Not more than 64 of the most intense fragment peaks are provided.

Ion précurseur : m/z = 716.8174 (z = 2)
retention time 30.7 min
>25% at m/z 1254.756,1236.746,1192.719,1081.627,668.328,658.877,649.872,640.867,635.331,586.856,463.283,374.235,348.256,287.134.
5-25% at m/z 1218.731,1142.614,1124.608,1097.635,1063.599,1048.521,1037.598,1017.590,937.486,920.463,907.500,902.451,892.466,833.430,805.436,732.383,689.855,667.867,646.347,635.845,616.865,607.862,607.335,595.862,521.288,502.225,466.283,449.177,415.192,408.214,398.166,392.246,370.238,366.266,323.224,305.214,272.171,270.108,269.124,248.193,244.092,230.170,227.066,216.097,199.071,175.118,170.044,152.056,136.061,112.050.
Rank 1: [+304.2071]-SENPTSQAS[+79.9663]Q [almost certain]
Precursor error: -0.1 ppm; Cleavages seen: 7 of 9; Protein's organism: Mus musculus; Measured neutral mass: 1431.620 Da
Labelled peaks: 392.246 = b1 | 521.288 = b2 | 635.331 = b3 | 732.383 = b4 | 833.430 = b5 | 920.463 = b6 | 1048.521 = b7 | 216.097 = y2-H3PO4 | 287.134 = y3-H3PO4 | 415.192 = y4-H3PO4 | 502.225 = y5-H3PO4 | 902.451 = b6-H2O | 607.335 = a3 | 805.436 = a5 | 892.466 = a6 | 305.214 = cleaved tag

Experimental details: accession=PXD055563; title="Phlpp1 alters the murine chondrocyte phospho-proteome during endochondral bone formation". Source species: Mus musculus. Sample details: material: chondrocytes; extract: phosphopeptide enriched (Fe-NTA); fraction: 02. Protein cleavage by trypsin. Analysis was carried out on Orbitrap Fusion Lumos.